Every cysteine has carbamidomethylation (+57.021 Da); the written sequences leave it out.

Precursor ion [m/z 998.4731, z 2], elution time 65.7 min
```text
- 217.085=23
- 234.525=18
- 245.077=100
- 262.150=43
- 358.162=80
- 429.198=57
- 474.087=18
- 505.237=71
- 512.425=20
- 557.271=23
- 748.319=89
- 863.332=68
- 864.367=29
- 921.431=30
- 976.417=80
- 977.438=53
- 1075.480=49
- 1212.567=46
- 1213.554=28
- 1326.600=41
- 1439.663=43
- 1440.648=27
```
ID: DELAQLNHVIDQDNESR, almost certain, 99%
Chemical formula: C81H130N26O33 | Source protein: Elongation factor Ts (tsf, Q04HW4) | Protein positions: 204-220 | Precursor neutral mass: 1994.932 Da
Fragment matches:
mz,ion
262.150,y2
505.237,y4
748.319,y6
863.332,y7
976.417,y8
1075.480,y9
1212.567,y10
1326.600,y11
1439.663,y12
245.077,b2
358.162,b3
429.198,b4
921.431,b8
217.085,a2

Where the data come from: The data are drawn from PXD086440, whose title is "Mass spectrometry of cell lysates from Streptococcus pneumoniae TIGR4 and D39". Species in the dataset: Streptococcus pneumoniae TIGR4 and Streptococcus pneumoniae D39. enzyme=trypsin. Instrument | Q Exactive HF.